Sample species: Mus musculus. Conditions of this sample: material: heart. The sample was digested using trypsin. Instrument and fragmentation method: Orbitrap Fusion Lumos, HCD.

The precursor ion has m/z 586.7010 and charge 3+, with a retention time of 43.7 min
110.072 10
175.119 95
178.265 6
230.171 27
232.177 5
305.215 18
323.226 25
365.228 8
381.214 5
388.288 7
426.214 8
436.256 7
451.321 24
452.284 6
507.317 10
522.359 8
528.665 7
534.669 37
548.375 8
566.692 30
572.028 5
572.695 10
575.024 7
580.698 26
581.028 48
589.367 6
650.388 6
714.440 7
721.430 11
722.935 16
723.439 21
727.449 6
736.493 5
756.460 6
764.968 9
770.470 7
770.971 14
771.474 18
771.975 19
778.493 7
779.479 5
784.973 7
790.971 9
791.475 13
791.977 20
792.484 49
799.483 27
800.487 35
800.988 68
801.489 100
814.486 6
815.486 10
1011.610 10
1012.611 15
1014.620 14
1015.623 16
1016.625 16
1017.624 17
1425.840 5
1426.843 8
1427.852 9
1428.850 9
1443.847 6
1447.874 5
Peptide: [TMTpro]-FK[TMTpro]ELSTLRR, 0.95
PTMs: a TMTpro tag on the N-terminus and a TMTpro tag on K2
Chemical formula: C67[13C]14H138N18[15N]4O20
Monoisotopic mass: 1757.0809 Da
Error: +0.2 ppm
Cleavages seen: 4 of 8
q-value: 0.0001
Source protein: Spectrin alpha chain, non-erythrocytic 1 (Sptan1, P16546)
Species: Mus musculus
Order not shown by the fragments: K2-E3, L4-L7
Matched peaks:
175.12: y1+
305.22: tag ion
452.28: b1+
507.32: b3++
580.70: precursor-H2O+++
581.03: precursor-NH3+++
714.44: b7++
727.45: y6-H2O+
792.48: b8++
1427.85: b7+
1428.85: b7+ isotope